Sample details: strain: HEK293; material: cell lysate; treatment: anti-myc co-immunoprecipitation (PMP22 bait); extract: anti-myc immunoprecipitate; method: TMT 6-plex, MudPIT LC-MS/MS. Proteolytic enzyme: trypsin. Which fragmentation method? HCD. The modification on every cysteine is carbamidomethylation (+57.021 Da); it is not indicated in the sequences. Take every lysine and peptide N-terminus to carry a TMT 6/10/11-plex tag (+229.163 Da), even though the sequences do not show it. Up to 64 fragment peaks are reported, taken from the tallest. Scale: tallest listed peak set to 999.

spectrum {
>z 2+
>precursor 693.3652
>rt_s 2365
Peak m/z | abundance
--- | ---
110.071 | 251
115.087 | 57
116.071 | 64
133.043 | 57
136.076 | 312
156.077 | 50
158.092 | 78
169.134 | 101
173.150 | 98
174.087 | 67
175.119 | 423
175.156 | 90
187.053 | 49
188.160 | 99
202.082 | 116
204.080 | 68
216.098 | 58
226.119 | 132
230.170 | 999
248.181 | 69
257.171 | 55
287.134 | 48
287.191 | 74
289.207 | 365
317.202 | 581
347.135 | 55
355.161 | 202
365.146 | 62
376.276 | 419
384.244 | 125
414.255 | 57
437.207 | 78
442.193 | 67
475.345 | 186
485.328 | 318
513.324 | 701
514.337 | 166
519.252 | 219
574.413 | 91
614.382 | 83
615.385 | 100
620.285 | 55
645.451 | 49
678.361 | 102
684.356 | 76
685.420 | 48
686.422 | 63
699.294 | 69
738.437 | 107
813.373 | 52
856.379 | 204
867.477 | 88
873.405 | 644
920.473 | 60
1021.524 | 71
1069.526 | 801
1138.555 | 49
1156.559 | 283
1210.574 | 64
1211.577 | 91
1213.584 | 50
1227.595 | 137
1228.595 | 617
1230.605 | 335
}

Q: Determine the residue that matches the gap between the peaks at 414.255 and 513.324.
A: It works out to 99.069, which fits valine (V) (residue mass 99.068).

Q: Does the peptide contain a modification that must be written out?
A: No reportable modification.

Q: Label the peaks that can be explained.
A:
175.12 → y1 +R
519.25 → y4 +SQE
873.41 → y7 +PQE
437.21 → y7²⁺
1069.53 → y9 +PV
317.20 → b1 +S
414.26 → b2 +P
513.32 → b3 +V
738.44 → b5 +PQ
867.48 → b6 +E
158.09 → y1-NH3
287.13 → y2-NH3
856.38 → y7-NH3
289.21 → a1
485.33 → a3
684.36 → prec-H2O²⁺
216.10 → internal-SQ
226.12 → internal-PQ
355.16 → internal-PQE
442.19 → internal-PQES
699.29 → internal-PQESQE
230.17 → tag ion

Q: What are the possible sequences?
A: SPVPQESQER (confidence 99%)

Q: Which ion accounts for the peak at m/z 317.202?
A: Peak m/z 317.202 -> b1: the first residue (S), charge 1+.